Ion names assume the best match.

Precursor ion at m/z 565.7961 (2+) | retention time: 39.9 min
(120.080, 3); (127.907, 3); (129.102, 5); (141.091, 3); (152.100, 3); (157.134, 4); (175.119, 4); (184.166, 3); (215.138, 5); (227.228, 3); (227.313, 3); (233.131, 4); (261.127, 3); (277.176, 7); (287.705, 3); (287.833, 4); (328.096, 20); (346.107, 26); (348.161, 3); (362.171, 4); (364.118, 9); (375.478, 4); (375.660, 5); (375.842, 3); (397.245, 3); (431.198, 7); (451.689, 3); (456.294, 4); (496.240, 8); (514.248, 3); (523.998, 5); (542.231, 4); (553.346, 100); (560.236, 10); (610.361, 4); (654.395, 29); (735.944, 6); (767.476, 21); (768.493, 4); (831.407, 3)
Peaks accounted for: {"y1": 175.12, "y4": 456.29, "y5": 553.35, "y5++": 277.18, "y6": 654.40, "y7": 767.48, "b3": 364.12, "b3-H2O": 346.11, "b5-CH4SO": 514.25, "b5-H2O": 560.24, "int(LT)": 215.14, "int(M[+15.9949]L-CO)": 233.13, "int(M[+15.9949]L)": 261.13, "int(SM[+15.9949]L)": 348.16}
Likeliest peptide: ESM[+15.9949]LTPPIAR [confident]
Mods: oxidation on M3 | Monoisotopic mass: 1129.5801 Da | Precursor error: -2.2 ppm | Bonds covered: 5 of 9 | Protein: Fanconi anemia group D2 protein (FANCD2, Q9BXW9) | Protein positions: 977-986 | Organism: Homo sapiens | Observed mass: 1129.578 Da

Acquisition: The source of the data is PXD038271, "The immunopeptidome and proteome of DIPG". The biological material was derived from Homo sapiens. Which protease was used? None; the peptides were measured undigested. The spectra were recorded with HCD fragmentation.